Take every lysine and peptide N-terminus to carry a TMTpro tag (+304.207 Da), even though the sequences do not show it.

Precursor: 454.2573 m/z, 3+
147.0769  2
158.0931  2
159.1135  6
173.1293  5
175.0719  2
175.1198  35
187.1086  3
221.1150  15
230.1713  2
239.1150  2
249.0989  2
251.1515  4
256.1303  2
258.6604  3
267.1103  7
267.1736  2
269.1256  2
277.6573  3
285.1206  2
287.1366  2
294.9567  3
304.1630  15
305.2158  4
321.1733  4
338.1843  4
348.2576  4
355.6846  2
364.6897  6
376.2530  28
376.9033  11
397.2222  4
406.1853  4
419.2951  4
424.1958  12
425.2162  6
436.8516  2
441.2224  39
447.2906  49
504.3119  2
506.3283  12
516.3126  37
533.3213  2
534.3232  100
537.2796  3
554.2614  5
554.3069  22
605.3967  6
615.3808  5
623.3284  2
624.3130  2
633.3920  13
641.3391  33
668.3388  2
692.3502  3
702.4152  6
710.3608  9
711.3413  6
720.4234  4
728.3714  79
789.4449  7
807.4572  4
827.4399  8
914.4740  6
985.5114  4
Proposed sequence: AASVSSLHER
Assignment confidence: high
Other contenders: -
Molecular formula: C51[13C]7H98N16[15N]2O19
Theoretical neutral mass: 1359.7431 Da
Error: +5.1 ppm
Backbone bonds with an ion: 9 of 9
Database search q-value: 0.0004
Protein match: Kinesin-like protein KIF1A (Kif1a, P33173)
Observed mass: 1359.750 Da
Explained peaks: {"int SS-CO": 147.0769, "y1-NH3": 158.0931, "int SV-CO": 159.1135, "int SS": 175.0719, "y1": 175.1198, "int SV": 187.1086, "y3(2+)": 221.1150, "int HE-CO": 239.1150, "int HE-H2O": 249.0989, "int LH": 251.1515, "int HE": 267.1103, "y4(2+)": 277.6573, "y2-NH3": 287.1366, "y2": 304.1630, "intact tag": 305.2158, "y5(2+)": 321.1733, "int SLH": 338.1843, "a1": 348.2576, "y6-H2O(2+)": 355.6846, "y6(2+)": 364.6897, "b1": 376.2530, "a2": 419.2951, "y3-NH3": 424.1958, "int SSLH": 425.2162, "y3": 441.2224, "b2": 447.2906, "a3": 506.3283, "b3-H2O": 516.3126, "b3": 534.3232, "y4-NH3": 537.2796, "y4": 554.3069, "a4": 605.3967, "b4-H2O": 615.3808, "y5-H2O": 623.3284, "y5-NH3": 624.3130, "b4": 633.3920, "y5": 641.3391, "b5-H2O": 702.4152, "y6-H2O": 710.3608, "y6-NH3": 711.3413, "b5": 720.4234, "y6": 728.3714, "b6-H2O": 789.4449, "b6": 807.4572, "y7": 827.4399, "y8": 914.4740, "y9": 985.5114}

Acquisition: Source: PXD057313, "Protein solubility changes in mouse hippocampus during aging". Source organism: Mus musculus. Sample details: run type: fraction series; material: hippocampus; fraction: 34. Digestion was done with trypsin. Mass spectrometer Orbitrap Exploris 480, fragmentation HCD.